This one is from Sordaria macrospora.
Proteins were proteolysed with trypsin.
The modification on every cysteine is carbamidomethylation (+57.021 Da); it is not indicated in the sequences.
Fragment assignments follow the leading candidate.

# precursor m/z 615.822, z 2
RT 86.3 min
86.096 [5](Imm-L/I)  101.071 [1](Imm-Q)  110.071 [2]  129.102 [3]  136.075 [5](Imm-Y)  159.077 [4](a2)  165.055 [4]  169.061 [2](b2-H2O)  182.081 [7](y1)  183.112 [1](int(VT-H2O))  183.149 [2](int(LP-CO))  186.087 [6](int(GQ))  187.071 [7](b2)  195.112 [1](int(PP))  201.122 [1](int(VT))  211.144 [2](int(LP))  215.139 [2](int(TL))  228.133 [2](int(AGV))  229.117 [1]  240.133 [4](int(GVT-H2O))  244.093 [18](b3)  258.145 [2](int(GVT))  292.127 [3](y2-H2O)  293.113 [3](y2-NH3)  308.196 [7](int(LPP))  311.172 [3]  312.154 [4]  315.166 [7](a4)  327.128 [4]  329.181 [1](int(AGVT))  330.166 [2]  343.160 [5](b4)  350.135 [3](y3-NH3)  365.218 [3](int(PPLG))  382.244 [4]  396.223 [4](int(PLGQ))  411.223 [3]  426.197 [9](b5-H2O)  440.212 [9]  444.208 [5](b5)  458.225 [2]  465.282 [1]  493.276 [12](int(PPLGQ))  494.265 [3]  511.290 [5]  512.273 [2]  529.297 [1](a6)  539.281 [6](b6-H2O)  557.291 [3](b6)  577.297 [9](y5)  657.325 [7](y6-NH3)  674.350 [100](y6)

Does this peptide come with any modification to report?
The answer is no.

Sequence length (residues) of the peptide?
The peptide is 12 residues long.

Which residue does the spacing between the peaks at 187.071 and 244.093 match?
A gap of 57.022 fits glycine (G), residue mass 57.021.

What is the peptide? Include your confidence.
DAGVTLPPLGQY (0.99)

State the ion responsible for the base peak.
You are looking at y6 at m/z 674.350, which corresponds to the last 6 residues (PPLGQY), charge 1+.

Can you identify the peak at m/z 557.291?
m/z 557.291 = b6; the first 6 residues (DAGVTL), charge 1+.